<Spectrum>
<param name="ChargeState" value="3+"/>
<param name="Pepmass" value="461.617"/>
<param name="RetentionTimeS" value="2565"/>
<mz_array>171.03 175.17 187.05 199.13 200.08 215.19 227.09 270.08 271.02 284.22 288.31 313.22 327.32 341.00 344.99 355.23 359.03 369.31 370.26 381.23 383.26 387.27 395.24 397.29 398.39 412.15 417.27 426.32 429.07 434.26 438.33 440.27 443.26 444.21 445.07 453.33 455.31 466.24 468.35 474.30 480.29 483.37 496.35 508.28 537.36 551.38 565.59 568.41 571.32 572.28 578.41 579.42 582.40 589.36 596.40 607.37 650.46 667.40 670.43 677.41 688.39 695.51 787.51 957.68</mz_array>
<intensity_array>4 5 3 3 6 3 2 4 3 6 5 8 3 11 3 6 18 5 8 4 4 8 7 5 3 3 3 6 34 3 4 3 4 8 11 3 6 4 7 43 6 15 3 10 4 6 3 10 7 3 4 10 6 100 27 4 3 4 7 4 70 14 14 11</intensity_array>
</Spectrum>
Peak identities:
y1: 175.17
b2: 200.08
y2: 288.31
b3: 313.22
y3-H2O: 369.31
y3-NH3: 370.26
y3: 387.27
b4: 426.32
y4: 474.30
b5: 483.37
a6: 568.41
y5-H2O: 571.32
y5-H2O iso1: 572.28
b6-H2O: 578.41
b6-NH3: 579.42
y5: 589.36
b6: 596.40
y6-H2O: 670.43
y6: 688.39
b7: 695.51
y7: 787.51
y9: 957.68
Best candidate: AQLLGLVVDSVLR
Estimated confidence: 0.99
Molecular formula: C62H111N17O18; Monoisotopic mass: 1381.8293 Da; Intensity explained: 62%; Bond coverage: 11 of 12; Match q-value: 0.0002; Observed mass: 1381.829 Da; Order not shown by the fragments: A1-Q2

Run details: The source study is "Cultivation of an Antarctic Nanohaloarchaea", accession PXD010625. Sample conditions: run type: fraction series; organism: Candidatus Nanohaloarchaeum antarcticus with Halorubrum lacusprofundi (enrichment co-culture); material: cells (whole cell protein extract); extract: SDS-PAGE gel slice, in-gel trypsin digest; fraction: gel slice below 52 kDa. The digestion used trypsin. The instrument used was Orbitrap Fusion Lumos. Expect fragment mass errors of up to 0.5 m/z.